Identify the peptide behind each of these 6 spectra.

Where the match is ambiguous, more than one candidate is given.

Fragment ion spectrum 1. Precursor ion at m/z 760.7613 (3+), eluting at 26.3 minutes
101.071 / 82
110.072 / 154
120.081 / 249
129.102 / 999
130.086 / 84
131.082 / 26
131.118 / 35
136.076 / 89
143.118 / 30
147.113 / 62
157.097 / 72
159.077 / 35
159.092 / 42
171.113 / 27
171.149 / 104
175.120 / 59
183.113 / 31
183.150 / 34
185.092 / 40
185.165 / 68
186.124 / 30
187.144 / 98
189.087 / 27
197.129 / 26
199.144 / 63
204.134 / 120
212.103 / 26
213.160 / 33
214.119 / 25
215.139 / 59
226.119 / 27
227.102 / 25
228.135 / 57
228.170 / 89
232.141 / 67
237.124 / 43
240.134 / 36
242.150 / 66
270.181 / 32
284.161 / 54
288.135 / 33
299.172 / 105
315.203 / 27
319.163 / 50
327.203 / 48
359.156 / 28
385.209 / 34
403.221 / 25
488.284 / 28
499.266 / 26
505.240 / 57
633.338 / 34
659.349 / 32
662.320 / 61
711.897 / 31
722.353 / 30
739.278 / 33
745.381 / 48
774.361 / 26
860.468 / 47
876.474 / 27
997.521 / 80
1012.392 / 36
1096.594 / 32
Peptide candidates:
1. VKSTITLDGGVLVHVQKWDGK: 99%
Fragment ions: 101.07 -> Imm-Q, 110.07 -> Imm-H, 129.10 -> y1-H2O, 130.09 -> y1-NH3, 147.11 -> y1, 159.09 -> Imm-W, 186.12 -> y2-H2O, 204.13 -> y2, 214.12 -> GGV internal, 228.17 -> b2, 270.18 -> GVL internal, 315.20 -> b3, 319.16 -> y3, 327.20 -> GGVL internal, 403.22 -> STIT internal, 499.27 -> y8^2+, 505.24 -> y4, 633.34 -> y5, 711.90 -> y13^2+, 860.47 -> y7, 876.47 -> y16^2+, 997.52 -> y8, 1096.59 -> y9

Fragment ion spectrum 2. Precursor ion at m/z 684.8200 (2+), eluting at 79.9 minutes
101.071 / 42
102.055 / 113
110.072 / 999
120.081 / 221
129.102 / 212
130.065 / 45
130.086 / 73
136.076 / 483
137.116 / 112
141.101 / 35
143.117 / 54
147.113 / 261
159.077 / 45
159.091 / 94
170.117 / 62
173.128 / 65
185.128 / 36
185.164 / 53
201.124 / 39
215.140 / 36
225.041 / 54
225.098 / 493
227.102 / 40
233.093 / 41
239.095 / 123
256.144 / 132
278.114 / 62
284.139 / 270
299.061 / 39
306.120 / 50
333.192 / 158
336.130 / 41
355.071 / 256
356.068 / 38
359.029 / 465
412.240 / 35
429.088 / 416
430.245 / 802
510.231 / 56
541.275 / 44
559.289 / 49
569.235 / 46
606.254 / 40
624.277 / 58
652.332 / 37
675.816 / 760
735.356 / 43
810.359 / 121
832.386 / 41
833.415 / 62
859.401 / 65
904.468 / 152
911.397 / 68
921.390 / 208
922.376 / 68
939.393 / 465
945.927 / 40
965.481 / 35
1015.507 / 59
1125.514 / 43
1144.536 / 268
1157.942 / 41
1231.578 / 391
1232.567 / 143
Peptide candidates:
1. HSEGVNWEPWK: 99%
Fragment ions: 102.06 -> Imm-E, 110.07 -> Imm-H, 129.10 -> y1-H2O, 130.09 -> y1-NH3, 147.11 -> y1, 159.09 -> Imm-W, 225.10 -> b2, 227.10 -> EP internal, 256.14 -> PW-CO internal, 284.14 -> PW internal, 333.19 -> y2, 336.13 -> b3-H2O, 430.25 -> y3, 510.23 -> b5, 541.28 -> y4-H2O, 559.29 -> y4, 606.25 -> b6-H2O, 624.28 -> b6, 675.82 -> parent-H2O^2+, 810.36 -> b7, 859.40 -> y6, 911.40 -> a8, 921.39 -> b8-H2O, 922.38 -> b8-NH3, 939.39 -> b8, 1015.51 -> y8, 1144.54 -> y9, 1231.58 -> y10

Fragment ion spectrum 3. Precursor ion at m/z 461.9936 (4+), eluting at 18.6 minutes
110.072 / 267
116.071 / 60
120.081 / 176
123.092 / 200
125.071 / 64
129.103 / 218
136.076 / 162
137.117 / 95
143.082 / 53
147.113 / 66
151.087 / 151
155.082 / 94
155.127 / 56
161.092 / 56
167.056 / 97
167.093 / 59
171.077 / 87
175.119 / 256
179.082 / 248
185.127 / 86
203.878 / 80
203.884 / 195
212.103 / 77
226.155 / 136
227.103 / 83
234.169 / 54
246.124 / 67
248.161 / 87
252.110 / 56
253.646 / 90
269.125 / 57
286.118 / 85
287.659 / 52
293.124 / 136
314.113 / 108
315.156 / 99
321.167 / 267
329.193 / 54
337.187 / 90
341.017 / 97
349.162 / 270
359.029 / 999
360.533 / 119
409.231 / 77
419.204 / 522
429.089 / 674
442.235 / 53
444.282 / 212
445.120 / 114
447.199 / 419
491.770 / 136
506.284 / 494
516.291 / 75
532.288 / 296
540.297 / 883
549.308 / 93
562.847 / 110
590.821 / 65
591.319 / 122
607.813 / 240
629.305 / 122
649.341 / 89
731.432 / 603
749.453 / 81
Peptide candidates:
1. (ac)-PGGGPGLSTPGGHPKPPHR: 90%
Fragment ions: 110.07 -> Imm-H, 175.12 -> y1, 179.08 -> b2-H2O, 212.10 -> GGP internal, 252.11 -> GGH internal, 253.65 -> y4^2+, 269.13 -> GGGP internal, 293.12 -> b4-H2O, 349.16 -> PGGH internal, 360.53 -> y10^3+, 409.23 -> y3, 447.20 -> b6-H2O, 491.77 -> y9^2+, 506.28 -> y4, 540.30 -> y10^2+, 590.82 -> y11^2+, 731.43 -> y6

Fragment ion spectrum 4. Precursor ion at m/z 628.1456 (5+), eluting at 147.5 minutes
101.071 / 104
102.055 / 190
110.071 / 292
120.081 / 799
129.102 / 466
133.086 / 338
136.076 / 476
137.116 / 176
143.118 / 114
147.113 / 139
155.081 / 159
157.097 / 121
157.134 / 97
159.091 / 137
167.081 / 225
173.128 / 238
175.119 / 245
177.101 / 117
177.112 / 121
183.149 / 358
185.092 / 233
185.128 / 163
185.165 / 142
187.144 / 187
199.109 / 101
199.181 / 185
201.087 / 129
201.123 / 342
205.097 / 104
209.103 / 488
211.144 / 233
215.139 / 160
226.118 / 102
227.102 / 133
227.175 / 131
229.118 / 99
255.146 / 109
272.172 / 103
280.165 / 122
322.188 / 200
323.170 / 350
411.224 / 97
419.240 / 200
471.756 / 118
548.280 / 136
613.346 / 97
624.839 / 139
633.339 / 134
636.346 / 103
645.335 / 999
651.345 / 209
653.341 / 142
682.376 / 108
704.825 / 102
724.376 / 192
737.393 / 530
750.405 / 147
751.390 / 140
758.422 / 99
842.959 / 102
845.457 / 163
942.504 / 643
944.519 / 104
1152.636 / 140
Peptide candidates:
1. AHLESLVASRPSPQPLAETPIPSLPEFPR: 99%
Fragment ions: 101.07 -> Imm-Q, 102.06 -> Imm-E, 110.07 -> Imm-H, 120.08 -> Imm-F, 157.10 -> PS-CO internal, 157.13 -> LA-CO internal, 167.08 -> PS-H2O internal, 173.13 -> SL-CO internal, 175.12 -> y1, 183.15 -> PL-CO internal, 185.09 -> PS internal, 185.13 -> LA internal, 199.11 -> TP internal, 201.09 -> AE internal, 201.12 -> SL internal, 209.10 -> b2, 211.14 -> PL internal, 226.12 -> b4^2+, 227.10 -> PE internal, 255.15 -> y2-NH3, 272.17 -> y2, 322.19 -> b3, 323.17 -> y5^2+, 411.22 -> b8^2+, 419.24 -> y3, 471.76 -> y8^2+, 548.28 -> y4, 624.84 -> b12^2+, 633.34 -> b6-H2O, 645.34 -> y5, 651.35 -> b6, 737.39 -> b14^2+, 750.41 -> b7, 758.42 -> y6, 845.46 -> y7, 942.50 -> y8, 1152.64 -> y10

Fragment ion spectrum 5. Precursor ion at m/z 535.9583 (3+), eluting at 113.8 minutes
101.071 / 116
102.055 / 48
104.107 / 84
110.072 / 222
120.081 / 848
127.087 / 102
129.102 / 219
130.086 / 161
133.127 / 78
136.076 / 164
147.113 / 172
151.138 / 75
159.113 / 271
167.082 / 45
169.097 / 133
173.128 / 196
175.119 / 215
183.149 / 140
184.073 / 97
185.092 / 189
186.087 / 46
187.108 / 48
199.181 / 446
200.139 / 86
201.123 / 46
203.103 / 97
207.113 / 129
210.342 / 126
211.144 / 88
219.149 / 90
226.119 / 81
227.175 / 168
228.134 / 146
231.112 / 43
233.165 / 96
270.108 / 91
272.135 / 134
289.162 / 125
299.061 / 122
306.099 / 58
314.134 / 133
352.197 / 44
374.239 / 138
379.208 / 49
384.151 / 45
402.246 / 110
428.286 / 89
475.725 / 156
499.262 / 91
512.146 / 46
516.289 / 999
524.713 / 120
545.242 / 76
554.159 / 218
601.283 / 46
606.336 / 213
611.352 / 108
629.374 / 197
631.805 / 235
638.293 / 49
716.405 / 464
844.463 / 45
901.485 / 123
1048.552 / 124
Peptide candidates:
1. LLTTEFGQSININR: 99%
Fragment ions: 101.07 -> Imm-Q, 102.06 -> Imm-E, 120.08 -> Imm-F, 173.13 -> SI-CO internal, 175.12 -> y1, 185.09 -> TT-H2O internal, 186.09 -> GQ internal, 199.18 -> a2, 200.14 -> IN-CO internal, 201.12 -> SI internal, 203.10 -> TT internal, 227.18 -> b2, 228.13 -> IN internal, 272.14 -> y2-NH3, 289.16 -> y2, 402.25 -> y3, 499.26 -> y4-NH3, 516.29 -> y4, 629.37 -> y5, 716.41 -> y6, 844.46 -> y7, 901.49 -> y8, 1048.55 -> y9

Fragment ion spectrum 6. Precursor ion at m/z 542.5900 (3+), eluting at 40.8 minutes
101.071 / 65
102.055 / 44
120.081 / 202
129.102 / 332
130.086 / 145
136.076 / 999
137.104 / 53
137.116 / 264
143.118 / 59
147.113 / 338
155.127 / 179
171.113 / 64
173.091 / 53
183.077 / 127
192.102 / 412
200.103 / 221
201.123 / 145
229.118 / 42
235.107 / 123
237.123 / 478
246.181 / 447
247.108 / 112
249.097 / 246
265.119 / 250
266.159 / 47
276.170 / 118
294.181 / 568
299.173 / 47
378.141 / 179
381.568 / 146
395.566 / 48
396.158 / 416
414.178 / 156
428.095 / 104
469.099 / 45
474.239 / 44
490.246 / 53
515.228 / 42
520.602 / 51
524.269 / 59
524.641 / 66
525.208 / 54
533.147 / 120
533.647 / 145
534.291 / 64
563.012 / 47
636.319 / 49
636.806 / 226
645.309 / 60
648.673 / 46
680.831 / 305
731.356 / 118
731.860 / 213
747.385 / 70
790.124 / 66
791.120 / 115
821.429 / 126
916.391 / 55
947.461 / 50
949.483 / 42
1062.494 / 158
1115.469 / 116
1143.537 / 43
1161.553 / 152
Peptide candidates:
1. YTAQVDAEEKEDVK picked at isotope +1: 85%
Fragment ions: 101.07 -> Imm-Q, 102.06 -> Imm-E, 129.10 -> y1-H2O, 130.09 -> y1-NH3, 136.08 -> Imm-Y, 147.11 -> y1, 173.09 -> TA internal, 200.10 -> AQ internal, 237.12 -> a2, 246.18 -> y2, 247.11 -> b2-H2O, 265.12 -> b2, 299.17 -> AQV internal, 474.24 -> y8^2+, 490.25 -> y4, 636.32 -> y11-H2O^2+, 636.81 -> y11-NH3^2+, 645.31 -> y11^2+, 680.83 -> y12^2+, 731.36 -> y13^2+, 731.86 -> y13^2+ isotope, 747.39 -> y6, 947.46 -> y8, 1062.49 -> y9, 1143.54 -> y10-H2O, 1161.55 -> y10

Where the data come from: The specimen is from Homo sapiens. The proteins had been digested by trypsin. Ion dissociation was performed by HCD.